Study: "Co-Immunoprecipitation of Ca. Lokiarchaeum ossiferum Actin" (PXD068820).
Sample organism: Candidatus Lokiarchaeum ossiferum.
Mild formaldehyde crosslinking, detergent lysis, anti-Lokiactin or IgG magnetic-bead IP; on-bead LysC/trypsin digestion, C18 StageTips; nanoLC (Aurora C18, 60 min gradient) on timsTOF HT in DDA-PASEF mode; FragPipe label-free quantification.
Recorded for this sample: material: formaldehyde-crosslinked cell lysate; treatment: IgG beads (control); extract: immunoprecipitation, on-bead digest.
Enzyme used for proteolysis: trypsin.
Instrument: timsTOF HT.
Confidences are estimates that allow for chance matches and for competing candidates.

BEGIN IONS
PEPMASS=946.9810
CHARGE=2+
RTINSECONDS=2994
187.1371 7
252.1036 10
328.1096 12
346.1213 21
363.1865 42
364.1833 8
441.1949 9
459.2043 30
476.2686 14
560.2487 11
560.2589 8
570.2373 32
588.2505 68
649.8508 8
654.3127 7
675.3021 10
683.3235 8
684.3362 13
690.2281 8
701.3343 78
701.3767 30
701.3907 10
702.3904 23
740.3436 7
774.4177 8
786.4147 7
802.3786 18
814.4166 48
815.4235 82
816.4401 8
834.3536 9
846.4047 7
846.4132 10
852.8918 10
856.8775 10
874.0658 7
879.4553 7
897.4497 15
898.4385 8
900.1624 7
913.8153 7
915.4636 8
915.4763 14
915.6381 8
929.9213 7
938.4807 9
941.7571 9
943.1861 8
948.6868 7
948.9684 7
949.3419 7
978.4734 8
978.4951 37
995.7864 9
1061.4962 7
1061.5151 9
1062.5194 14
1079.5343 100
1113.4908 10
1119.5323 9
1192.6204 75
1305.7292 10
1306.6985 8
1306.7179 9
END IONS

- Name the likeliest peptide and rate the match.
  - ESELEILTYNPQISEK, probability 0.99

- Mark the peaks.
  1079.53,y9+
815.42,y7+
701.33,b6+
1192.62,y10+
588.25,b5+
814.42,b7+
363.19,y3+
978.50,y8+
570.24,b5-H2O+
459.20,b4+
701.38,y6+
346.12,b3+
897.45,b8-H2O+
476.27,y4+
328.11,b3-H2O+
441.19,b4-H2O+
1061.52,y9-H2O+
683.32,b6-H2O+
915.46,b8+
560.26,a5+
774.42,y13++

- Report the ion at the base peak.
  At m/z 1079.5343: y9+, corresponding to the last 9 residues (TYNPQISEK), charge 1+.

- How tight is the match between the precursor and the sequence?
  Referenced to the computed m/z of 946.9780, the error is +3.1 ppm.